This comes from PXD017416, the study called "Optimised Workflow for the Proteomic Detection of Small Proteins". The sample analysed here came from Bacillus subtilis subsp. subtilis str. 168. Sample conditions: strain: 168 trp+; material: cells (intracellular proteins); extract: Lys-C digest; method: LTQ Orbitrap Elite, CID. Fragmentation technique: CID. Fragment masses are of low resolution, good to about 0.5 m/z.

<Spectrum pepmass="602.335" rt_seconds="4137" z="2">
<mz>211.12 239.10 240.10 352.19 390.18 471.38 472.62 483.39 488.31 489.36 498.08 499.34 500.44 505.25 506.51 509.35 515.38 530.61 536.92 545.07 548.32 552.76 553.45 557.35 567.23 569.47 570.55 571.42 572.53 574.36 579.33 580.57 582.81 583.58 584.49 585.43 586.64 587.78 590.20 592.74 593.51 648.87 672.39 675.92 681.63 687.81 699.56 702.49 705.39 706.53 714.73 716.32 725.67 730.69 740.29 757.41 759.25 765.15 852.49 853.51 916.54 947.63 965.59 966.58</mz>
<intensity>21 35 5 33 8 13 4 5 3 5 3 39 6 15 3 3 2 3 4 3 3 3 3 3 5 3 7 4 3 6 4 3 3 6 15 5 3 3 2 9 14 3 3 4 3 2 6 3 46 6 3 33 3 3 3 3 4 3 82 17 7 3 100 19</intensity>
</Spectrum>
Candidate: [Delta:H(2)C(2)]-VLLFVTDNEK
Confidence: medium
Observed mass: 1202.655 Da
Fragment assignments: y3 at 390.18, y4 at 505.25, y6 at 705.39, y7 at 852.49, y8 at 965.59, b2 at 239.10, b3 at 352.19, b4 at 499.34, b6 at 699.56, y4-17 at 488.31, a2 at 211.12, a4 at 471.38, precursor-18^2+ at 593.51, b4 13C at 500.44, y6 13C at 706.53, y7 13C at 853.51, y8 13C at 966.58